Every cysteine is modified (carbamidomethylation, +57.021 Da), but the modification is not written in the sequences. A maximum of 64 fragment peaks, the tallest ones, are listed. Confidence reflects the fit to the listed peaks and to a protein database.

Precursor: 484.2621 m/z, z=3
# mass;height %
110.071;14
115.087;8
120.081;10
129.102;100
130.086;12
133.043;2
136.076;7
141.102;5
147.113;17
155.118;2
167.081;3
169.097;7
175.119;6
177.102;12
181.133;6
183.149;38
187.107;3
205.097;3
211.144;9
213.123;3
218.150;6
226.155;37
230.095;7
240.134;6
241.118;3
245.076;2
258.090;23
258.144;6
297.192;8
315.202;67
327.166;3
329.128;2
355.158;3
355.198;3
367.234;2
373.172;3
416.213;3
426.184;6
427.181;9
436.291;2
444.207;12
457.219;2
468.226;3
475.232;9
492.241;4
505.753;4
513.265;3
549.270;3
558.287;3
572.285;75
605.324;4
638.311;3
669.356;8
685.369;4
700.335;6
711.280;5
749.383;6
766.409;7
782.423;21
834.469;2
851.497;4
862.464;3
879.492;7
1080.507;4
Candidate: KEDAPKPIPCPAK (prob. 0.99)
PTMs: only the fixed ones
Chemical formula: C64H107N17O19S
Precursor error: -0.4 ppm
Matched intensity: 80%
Backbone bonds with an ion: 10 of 12
Precursor neutral mass: 1449.764 Da
Order not shown by the fragments: K1-E2, P5-K6
Identified fragments: y1-H2O 129.102; y1-NH3 130.086; immonium C(cam) 133.043; internal AP-CO 141.102; y1 147.113; internal AP 169.097; internal PI-CO 183.149; internal PI 211.144; y2 218.150; internal PK 226.155; internal PC-CO 230.095; b2-H2O 240.134; b2-NH3 241.118; internal ED 245.076; internal PC 258.090; b2 258.144; y3-H2O 297.192; y3 315.202; internal CPA 329.128; b3-H2O 355.158; b3 373.172; a4 416.213; b4-NH3 427.181; internal PKPI 436.291; b4 444.207; y4-H2O 457.219; internal PIPC 468.226; y4 475.232; y5 572.285; b6 669.356; y6 685.369; b7-NH3 749.383; b7 766.409; y7 782.423; a8 851.497; b8-NH3 862.464; b8 879.492

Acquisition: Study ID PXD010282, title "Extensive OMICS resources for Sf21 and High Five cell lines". Species in the dataset: Spodoptera frugiperda and Trichoplusia ni. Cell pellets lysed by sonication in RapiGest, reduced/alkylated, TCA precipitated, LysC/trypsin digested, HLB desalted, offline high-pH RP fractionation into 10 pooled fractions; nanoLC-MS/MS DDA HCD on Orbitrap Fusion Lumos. Experimental condition: strain: Sf21; material: cells; extract: tryptic peptides, high pH reversed-phase prefractionated; method: MaxQuant Andromeda peak list, HCD FTMS. Digestion of the proteins employed trypsin. Processing: isotope clusters collapsed and converted to charge 1; other peaks left as measured.